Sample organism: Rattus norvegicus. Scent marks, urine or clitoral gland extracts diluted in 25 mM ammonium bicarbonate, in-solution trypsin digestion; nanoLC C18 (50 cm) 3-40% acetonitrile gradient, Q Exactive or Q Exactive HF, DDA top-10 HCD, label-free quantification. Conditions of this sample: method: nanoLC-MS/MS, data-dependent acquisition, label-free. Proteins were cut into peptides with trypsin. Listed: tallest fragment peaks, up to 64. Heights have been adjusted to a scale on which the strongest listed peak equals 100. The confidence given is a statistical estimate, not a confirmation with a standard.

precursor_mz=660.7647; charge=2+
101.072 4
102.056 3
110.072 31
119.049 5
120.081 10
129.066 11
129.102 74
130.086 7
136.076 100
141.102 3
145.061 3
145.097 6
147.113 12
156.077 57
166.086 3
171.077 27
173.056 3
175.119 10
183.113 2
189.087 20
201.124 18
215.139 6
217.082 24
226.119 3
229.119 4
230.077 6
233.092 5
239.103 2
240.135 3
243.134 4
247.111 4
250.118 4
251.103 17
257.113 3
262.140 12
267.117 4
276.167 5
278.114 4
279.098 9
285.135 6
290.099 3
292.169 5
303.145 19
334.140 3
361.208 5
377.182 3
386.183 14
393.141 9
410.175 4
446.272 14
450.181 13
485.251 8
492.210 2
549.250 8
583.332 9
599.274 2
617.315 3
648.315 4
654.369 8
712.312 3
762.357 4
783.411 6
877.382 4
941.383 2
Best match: TDYDNYVM(+15.99)FH, 0.99
Mods: oxidation on M8
Chemical formula: C59H77N13O20S
Monoisotopic mass: 1319.5129 Da
Mass error: +1.5 ppm
Bonds covered: 7 of 9
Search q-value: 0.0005
Termini: one end was not made by the enzyme
Assigned peaks:
101.072 4 ?
102.056 3 ?
110.072 31 immonium H
119.049 5 ?
120.081 10 immonium F
129.066 11 ?
129.102 74 ?
130.086 7 ?
136.076 100 immonium Y
141.102 3 ?
145.061 3 ?
145.097 6 ?
147.113 12 ?
156.077 57 y1
166.086 3 ?
171.077 27 ?
173.056 3 ?
175.119 10 ?
183.113 2 ?
189.087 20 a2
201.124 18 ?
215.139 6 ?
217.082 24 b2
226.119 3 ?
229.119 4 ?
230.077 6 internal DN
233.092 5 ?
239.103 2 ?
240.135 3 ?
243.134 4 ?
247.111 4 internal VM(+15.99)
250.118 4 internal NY-CO
251.103 17 internal DY-CO
257.113 3 ?
262.140 12 ?
267.117 4 ?
276.167 5 ?
278.114 4 internal NY
279.098 9 internal DY
285.135 6 y2-H2O
290.099 3 ?
292.169 5 ?
303.145 19 y2
334.140 3 ?
361.208 5 ?
377.182 3 internal NYV
386.183 14 y3-CH4SO
393.141 9 internal YDN
410.175 4 internal YVM(+15.99)
446.272 14 ?
450.181 13 y3
485.251 8 y4-CH4SO
492.210 2 internal DNYV
549.250 8 y4
583.332 9 ?
599.274 2 ?
617.315 3 ?
648.315 4 y5-CH4SO
654.369 8 ?
712.312 3 y5
762.357 4 y6-CH4SO
783.411 6 ?
877.382 4 y7-CH4SO
941.383 2 y7